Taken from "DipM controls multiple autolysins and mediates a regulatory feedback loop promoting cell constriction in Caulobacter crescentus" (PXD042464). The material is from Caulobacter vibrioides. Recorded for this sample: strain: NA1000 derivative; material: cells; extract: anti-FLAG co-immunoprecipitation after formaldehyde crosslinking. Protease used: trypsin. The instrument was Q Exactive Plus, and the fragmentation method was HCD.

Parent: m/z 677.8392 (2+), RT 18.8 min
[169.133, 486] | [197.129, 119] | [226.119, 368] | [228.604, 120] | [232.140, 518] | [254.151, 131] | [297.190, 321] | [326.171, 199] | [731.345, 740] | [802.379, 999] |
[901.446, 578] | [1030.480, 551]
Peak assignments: 232.140 = y2 +GR, 731.345 = y8, 802.379 = y9 +A, 901.446 = y10 +V, 1030.480 = y11 +E, 226.119 = b3 +AGP, 169.133 = internal-PV-CO, 197.129 = internal-PV, 254.151 = internal-GPV, 326.171 = internal-PVE
Peptide call: AGPVEVAGQAAGDGR
Reliability: good
Modifications: none
Formula: C55H91N19O21
Calculated monoisotopic mass: 1353.6637 Da
Error: +0.1 ppm
Cleavages seen: 6 of 14
From protein: Translocation and assembly module TamB C-terminal domain-containing protein (CCNA_01676, A0A0H3C8I6)
Position in protein: 583-597
Neutral mass: 1353.664 Da
Order not shown by the fragments: A1-P3, G8-D13, G14-R15